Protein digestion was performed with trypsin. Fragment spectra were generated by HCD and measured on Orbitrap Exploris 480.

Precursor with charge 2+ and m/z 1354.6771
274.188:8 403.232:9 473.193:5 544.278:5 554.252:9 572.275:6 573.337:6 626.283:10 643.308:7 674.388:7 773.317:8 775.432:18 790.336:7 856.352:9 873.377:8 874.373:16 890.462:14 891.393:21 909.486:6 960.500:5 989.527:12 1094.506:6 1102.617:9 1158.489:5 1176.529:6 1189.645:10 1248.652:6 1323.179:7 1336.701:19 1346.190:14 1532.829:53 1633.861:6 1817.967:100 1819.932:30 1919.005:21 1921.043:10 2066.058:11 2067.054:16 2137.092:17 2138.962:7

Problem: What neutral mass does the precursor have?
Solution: 2707.340 Da; that is (m/z − 1.00728) times 2.

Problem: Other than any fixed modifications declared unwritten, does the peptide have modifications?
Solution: Yes. What should be reported: oxidation on M8.

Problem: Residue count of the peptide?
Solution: The peptide has 26 residues.

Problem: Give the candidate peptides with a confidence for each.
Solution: NVGDSVAM[Oxidation]TPSTPVFSIVDTTGLEVR
P(correct): 99%
Other contenders: -

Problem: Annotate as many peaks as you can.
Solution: y2 (274.188) | y3 (403.232) | b5 (473.193) | a6 (544.278) | b6-18 (554.252) | b6 (572.275) | y5 (573.337) | b7-17 (626.283) | b7 (643.308) | y6 (674.388) | b8-17 (773.317) | y7 (775.432) | b8 (790.336) | b9-18 (873.377) | b9-17 (874.373) | y8 (890.462) | b9 (891.393) | y17^2 (909.486) | y9 (989.527) | y10 (1102.617) | b12 (1176.529) | y11 (1189.645) | y12 (1336.701) | y14 (1532.829) | y15 (1633.861) | y17 (1817.967) | y18 (1919.005) | y19 (2066.058) | y19 iso1 (2067.054) | y20 (2137.092)

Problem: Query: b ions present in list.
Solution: b5, b6, b7, b8, b9 and b12.

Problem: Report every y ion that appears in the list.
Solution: y2, y3, y5, y6, y7, y8, y9, y10, y11, y12, y14, y15, y17, y18, y19 and y20.

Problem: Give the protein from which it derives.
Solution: Efflux transporter, RND family, MFP subunit (MXAN_2968, Q1D846), residues 197 to 222.